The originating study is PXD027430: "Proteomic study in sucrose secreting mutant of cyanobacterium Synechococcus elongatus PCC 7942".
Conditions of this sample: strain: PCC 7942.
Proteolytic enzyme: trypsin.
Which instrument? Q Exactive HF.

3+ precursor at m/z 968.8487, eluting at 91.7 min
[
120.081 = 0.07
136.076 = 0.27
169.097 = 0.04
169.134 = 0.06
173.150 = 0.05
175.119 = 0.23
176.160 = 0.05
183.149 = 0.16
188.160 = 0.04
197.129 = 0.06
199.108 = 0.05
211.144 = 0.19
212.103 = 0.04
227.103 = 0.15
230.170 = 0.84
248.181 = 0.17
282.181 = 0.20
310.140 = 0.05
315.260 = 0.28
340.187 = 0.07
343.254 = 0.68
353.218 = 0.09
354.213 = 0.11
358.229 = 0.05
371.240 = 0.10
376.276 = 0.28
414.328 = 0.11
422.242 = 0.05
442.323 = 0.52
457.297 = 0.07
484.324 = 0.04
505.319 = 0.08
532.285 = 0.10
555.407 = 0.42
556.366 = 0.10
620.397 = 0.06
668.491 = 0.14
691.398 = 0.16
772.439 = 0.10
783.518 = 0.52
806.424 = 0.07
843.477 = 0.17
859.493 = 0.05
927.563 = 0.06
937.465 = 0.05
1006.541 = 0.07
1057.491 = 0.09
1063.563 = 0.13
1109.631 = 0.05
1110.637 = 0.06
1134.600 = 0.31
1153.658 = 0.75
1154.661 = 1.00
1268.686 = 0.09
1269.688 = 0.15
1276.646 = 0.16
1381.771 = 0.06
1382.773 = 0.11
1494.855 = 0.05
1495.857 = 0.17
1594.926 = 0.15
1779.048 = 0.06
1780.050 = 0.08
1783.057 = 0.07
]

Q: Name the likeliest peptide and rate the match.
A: [TMT6plex]-QVVSEAYGAPLAAAAPELMDWEK[TMT6plex] (prob. 0.99)

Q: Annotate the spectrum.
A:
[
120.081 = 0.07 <unknown>
136.076 = 0.27 <Imm-Y>
169.097 = 0.04 <unknown>
169.134 = 0.06 <unknown>
173.150 = 0.05 <unknown>
175.119 = 0.23 <unknown>
176.160 = 0.05 <unknown>
183.149 = 0.16 <unknown>
188.160 = 0.04 <unknown>
197.129 = 0.06 <unknown>
199.108 = 0.05 <unknown>
211.144 = 0.19 <unknown>
212.103 = 0.04 <unknown>
227.103 = 0.15 <unknown>
230.170 = 0.84 <whole tag>
248.181 = 0.17 <unknown>
282.181 = 0.20 <unknown>
310.140 = 0.05 <unknown>
315.260 = 0.28 <unknown>
340.187 = 0.07 <unknown>
343.254 = 0.68 <unknown>
353.218 = 0.09 <unknown>
354.213 = 0.11 <unknown>
358.229 = 0.05 <b1>
371.240 = 0.10 <unknown>
376.276 = 0.28 <y1>
414.328 = 0.11 <unknown>
422.242 = 0.05 <unknown>
442.323 = 0.52 <unknown>
457.297 = 0.07 <b2>
484.324 = 0.04 <unknown>
505.319 = 0.08 <y2>
532.285 = 0.10 <unknown>
555.407 = 0.42 <unknown>
556.366 = 0.10 <b3>
620.397 = 0.06 <unknown>
668.491 = 0.14 <unknown>
691.398 = 0.16 <y3>
772.439 = 0.10 <b5>
783.518 = 0.52 <unknown>
806.424 = 0.07 <y4>
843.477 = 0.17 <b6>
859.493 = 0.05 <unknown>
927.563 = 0.06 <unknown>
937.465 = 0.05 <y5>
1006.541 = 0.07 <b7>
1057.491 = 0.09 <unknown>
1063.563 = 0.13 <b8>
1109.631 = 0.05 <unknown>
1110.637 = 0.06 <unknown>
1134.600 = 0.31 <b9>
1153.658 = 0.75 <unknown>
1154.661 = 1.00 <unknown>
1268.686 = 0.09 <unknown>
1269.688 = 0.15 <unknown>
1276.646 = 0.16 <y8>
1381.771 = 0.06 <unknown>
1382.773 = 0.11 <unknown>
1494.855 = 0.05 <unknown>
1495.857 = 0.17 <unknown>
1594.926 = 0.15 <unknown>
1779.048 = 0.06 <unknown>
1780.050 = 0.08 <unknown>
1783.057 = 0.07 <unknown>
]
Another precursor seems to contribute: [TMT6plex]-LVLIDPETLQTLPVR, charge 2, m/z 968.59; its peaks: 175.119 -> y1, 371.240 -> y3, 442.323 -> b2, 484.324 -> y4, 555.407 -> b3, 668.491 -> b4, 783.518 -> b5, 927.563 -> y8, 1153.658 -> y10, 1268.686 -> y11, 1381.771 -> y12, 1494.855 -> y13